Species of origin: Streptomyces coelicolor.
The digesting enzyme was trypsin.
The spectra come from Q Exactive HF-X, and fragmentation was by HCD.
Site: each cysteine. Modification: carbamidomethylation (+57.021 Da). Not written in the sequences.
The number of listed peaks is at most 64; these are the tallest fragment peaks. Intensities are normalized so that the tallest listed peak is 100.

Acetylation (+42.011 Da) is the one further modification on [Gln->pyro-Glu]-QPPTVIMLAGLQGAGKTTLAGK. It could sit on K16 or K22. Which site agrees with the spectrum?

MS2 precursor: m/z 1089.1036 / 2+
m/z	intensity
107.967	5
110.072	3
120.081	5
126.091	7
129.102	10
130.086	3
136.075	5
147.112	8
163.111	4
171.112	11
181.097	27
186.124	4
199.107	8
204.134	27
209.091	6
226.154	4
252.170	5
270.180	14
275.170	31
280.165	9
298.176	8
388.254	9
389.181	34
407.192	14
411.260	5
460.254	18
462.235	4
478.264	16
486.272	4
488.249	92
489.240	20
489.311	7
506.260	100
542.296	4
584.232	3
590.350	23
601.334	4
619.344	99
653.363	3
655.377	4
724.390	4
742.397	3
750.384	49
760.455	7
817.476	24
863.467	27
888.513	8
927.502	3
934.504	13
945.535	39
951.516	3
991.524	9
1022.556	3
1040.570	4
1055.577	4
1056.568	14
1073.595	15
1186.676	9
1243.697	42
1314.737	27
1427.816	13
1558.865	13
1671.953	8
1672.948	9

The evidence from y2 at 204.134, y3 at 275.170 and y6 at 590.350 fits K16 and not K22. [Gln->pyro-Glu]-QPPTVIMLAGLQGAGK[Acetyl]TTLAGK, with K16 as the site.

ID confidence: high
Fragment matches:
126.091 → Imm-K(ac)-17
129.102 → y1-18
130.086 → y1-17
147.112 → y1
171.112 → internal GL
181.097 → a2
186.124 → y2-18
199.107 → internal PT
204.134 → y2
209.091 → b2
275.170 → y3
280.165 → internal PTV-18
298.176 → internal PTV
388.254 → y4
389.181 → b4-18
407.192 → b4
411.260 → internal PTVI
478.264 → a5
488.249 → b5-18
506.260 → b5
542.296 → internal PTVIM
590.350 → y6
601.334 → b6-18
619.344 → b6
750.384 → b7
760.455 → y7
817.476 → y8
863.467 → b8
888.513 → y9
934.504 → b9
945.535 → y10
991.524 → b10
1055.577 → y11-18
1056.568 → y11-17
1073.595 → y11
1186.676 → y12
1243.697 → y13
1314.737 → y14
1427.816 → y15
1558.865 → y16
1671.953 → y17
1672.948 → y17 13C